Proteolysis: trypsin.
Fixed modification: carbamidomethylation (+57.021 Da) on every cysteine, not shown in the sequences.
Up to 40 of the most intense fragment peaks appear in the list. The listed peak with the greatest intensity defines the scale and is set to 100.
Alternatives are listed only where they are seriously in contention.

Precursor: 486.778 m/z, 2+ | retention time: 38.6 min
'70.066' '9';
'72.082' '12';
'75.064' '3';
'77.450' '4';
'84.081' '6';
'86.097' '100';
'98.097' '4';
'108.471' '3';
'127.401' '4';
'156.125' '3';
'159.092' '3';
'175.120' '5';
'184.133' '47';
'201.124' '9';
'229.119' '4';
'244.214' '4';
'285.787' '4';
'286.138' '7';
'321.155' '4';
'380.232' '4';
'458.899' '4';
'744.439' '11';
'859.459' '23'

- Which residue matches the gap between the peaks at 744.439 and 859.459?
  A gap of 115.020 fits aspartate (D), residue mass 115.027.

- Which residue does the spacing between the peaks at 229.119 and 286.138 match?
  The match is glycine (G): gap 57.019, residue mass 57.021.

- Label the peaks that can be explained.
  175.120 y1 +R, 744.439 y7, 859.459 y8 +D, 229.119 b2 +ID, 286.138 b3 +G, 201.124 a2, 86.097 Imm-L/I

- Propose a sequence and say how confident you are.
  1. IDGLNTALR [0.95]

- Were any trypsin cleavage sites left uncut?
  Count: 0.

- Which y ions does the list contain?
  y1, y7 and y8.